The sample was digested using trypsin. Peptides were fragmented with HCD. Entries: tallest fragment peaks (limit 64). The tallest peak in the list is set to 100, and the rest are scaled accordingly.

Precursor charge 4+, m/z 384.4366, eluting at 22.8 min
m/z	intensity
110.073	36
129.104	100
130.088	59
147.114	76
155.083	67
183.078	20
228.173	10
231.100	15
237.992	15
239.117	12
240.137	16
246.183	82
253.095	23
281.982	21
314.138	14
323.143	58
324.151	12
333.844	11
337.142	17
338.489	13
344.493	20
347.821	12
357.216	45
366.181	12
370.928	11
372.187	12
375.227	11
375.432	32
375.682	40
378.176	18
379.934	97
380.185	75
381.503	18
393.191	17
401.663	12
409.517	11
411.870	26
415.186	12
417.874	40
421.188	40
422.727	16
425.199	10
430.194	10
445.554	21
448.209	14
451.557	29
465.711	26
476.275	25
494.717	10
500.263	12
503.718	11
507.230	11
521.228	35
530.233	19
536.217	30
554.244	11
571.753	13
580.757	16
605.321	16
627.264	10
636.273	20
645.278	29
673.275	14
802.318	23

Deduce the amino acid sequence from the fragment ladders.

The precursor, m/z 384.4366 with charge state 4+, has neutral mass 1533.717 Da.

The y-ion series, read from the C-terminus, with a start of 19.018 (water plus a proton):
y1 147.114: +128.096 = K
y2 246.183: +99.069 = V
y3 375.227: +129.044 = E
y4 476.275: +101.048 = T
y5 605.321: +129.046 = E
Between the last y ion and the whole peptide (MH+): 929.40 = an open gap

From the N-terminus, the b series, with one proton (1.007) as its origin:
b? 183.078: +182.071 = an open gap
b? 421.188: +238.110 = tentatively H + T, order unknown
b? 536.217: +115.029 = D
b? 673.275: +137.058 = H
b? 802.318: +129.043 = E

Across the two ladders, b 802.318 to the complement of y 605.321: 128.09 = K

Partial sequence: [182.071][238.110]DHEKETEVK.

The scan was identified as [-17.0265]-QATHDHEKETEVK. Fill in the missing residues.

Gap 182.071 -> [-17.0265]-QA (182.069)
Gap 238.110 -> TH (238.107)
The whole peptide comes to 1533.706 Da, against 1533.717 measured.

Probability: 99%
Annotated peaks: imm H (110.073) | y1-H2O (129.104) | y1-NH3 (130.088) | y1 (147.114) | a2 (155.083) | b2 (183.078) | y2-H2O (228.173) | int. ET (231.100) | int. TH (239.117) | y2 (246.183) | int. HD (253.095) | y8+++ (333.844) | b6++ (337.142) | y3-H2O (357.216) | y9+++ (372.187) | y3 (375.227) | precursor-H2O++++ (379.934) | precursor-NH3++++ (380.185) | a4 (393.191) | b7++ (401.663) | y10+++ (417.874) | b4 (421.188) | y7-H2O++ (422.727) | y11+++ (451.557) | b8++ (465.711) | y4 (476.275) | y8++ (500.263) | b9-H2O++ (521.228) | b9++ (530.233) | b5 (536.217) | b10-H2O++ (571.753) | b10++ (580.757) | y5 (605.321) | b11-H2O++ (636.273) | b11++ (645.278) | b6 (673.275) | b7 (802.318)